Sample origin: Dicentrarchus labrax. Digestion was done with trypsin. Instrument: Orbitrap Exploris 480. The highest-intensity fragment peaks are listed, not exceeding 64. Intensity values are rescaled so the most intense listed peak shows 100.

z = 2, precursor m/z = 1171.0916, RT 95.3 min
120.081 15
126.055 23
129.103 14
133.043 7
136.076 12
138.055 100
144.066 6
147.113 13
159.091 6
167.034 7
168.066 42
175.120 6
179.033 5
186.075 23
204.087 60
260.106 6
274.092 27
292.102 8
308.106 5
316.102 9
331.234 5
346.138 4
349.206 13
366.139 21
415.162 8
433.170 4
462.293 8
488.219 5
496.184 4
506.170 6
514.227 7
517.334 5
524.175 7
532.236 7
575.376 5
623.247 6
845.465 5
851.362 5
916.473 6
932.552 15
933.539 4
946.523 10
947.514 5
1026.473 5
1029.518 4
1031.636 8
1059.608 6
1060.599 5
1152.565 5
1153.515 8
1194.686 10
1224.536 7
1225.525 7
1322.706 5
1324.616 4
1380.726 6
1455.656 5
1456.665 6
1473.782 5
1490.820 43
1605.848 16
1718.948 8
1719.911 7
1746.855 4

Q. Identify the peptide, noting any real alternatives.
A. ESFC[+57.0215]VLDPAQYVGSNVIITTK [99%]

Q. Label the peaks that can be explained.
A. 120.081: imm. F | 129.103: y1-H2O+ | 133.043: imm. C(cam) | 136.076: imm. Y | 147.113: y1+ | 346.138: b3-H2O+ | 349.206: y3+ | 462.293: y4+ | 488.219: C[+57.0215]VLD internal | 496.184: a4+ | 506.170: b4-H2O+ | 524.175: b4+ | 575.376: y5+ | 623.247: b5+ | 851.362: b7+ | 932.552: y9+ | 1194.686: y11+ | 1322.706: y12+ | 1473.782: y14-NH3+ | 1490.820: y14+ | 1605.848: y15+ | 1718.948: y16+